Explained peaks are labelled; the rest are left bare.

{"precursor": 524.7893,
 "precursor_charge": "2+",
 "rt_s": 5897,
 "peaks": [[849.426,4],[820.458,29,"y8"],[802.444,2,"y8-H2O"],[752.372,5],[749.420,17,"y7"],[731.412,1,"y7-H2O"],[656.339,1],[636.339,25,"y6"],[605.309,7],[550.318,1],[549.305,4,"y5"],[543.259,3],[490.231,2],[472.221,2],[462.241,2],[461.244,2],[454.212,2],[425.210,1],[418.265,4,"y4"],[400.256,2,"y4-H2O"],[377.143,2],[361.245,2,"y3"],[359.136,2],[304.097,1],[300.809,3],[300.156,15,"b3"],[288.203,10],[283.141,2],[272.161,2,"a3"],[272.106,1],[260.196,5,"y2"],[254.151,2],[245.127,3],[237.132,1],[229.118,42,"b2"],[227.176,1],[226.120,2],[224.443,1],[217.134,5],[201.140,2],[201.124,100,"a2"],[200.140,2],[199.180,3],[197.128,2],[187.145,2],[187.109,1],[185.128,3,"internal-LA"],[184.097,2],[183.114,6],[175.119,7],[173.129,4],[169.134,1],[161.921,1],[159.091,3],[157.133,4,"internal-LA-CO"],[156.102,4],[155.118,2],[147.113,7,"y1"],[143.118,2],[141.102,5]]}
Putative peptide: DLALSMGTIK
Conf.: 99%
Other candidates: none
Modifications: none
Theoretical neutral mass: 1047.5634 Da
Error: +0.6 ppm
Explained intensity: 70%
Cleavages seen: 8 of 9
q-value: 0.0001

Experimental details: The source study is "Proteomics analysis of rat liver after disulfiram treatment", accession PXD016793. The material is from Rattus norvegicus. Recorded for this sample: strain: Sprague-Dawley; material: liver; treatment: disulfiram; dose: 100 mg/kg body weight; medium: standard diet; time: 12 weeks. enzyme=trypsin. Instrument: Q Exactive; fragmentation: HCD.